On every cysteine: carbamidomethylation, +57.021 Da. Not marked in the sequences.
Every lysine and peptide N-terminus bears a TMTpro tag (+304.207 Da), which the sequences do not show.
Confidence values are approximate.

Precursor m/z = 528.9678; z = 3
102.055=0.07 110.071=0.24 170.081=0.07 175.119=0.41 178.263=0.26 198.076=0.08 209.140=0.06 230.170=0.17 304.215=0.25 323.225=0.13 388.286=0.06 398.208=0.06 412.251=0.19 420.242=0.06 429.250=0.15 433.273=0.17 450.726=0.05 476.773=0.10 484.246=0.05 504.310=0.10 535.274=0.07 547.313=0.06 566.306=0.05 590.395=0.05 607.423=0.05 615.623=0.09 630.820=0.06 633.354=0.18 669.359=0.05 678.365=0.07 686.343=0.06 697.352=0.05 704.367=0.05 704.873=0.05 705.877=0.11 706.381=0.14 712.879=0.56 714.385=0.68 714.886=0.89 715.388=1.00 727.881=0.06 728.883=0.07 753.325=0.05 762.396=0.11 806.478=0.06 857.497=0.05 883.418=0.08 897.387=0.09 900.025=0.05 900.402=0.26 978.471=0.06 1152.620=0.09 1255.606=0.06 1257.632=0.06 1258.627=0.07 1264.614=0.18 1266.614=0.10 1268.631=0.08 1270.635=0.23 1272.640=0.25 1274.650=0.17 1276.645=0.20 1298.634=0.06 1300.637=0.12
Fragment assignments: 175.119 is y1 | 607.423 is y2 | 304.215 is y2++ | 412.251 is y4++ | 476.773 is y5++ | 1152.620 is y7 | 433.273 is b1 | 504.310 is b2 | 633.354 is b3 | 762.396 is b4 | 978.471 is b6 | 590.395 is y2-NH3 | 102.055 is imm. E
Putative peptide: QAEESEKR
Confidence: confident, 99%
Calculated mass: 1583.8764 Da
Precursor error: +3.2 ppm
Matched intensity: 19%
Bond coverage: 6 of 7
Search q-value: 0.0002
Measured neutral mass: 1583.882 Da
Order taken from the database: S5-E6

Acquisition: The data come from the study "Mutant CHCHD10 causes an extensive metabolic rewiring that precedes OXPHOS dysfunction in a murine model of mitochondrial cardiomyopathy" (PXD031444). The analysed material came from Mus musculus. Sample details: material: heart. The enzyme used for digestion was trypsin. MS instrument: Orbitrap Fusion Lumos | fragmentation: HCD.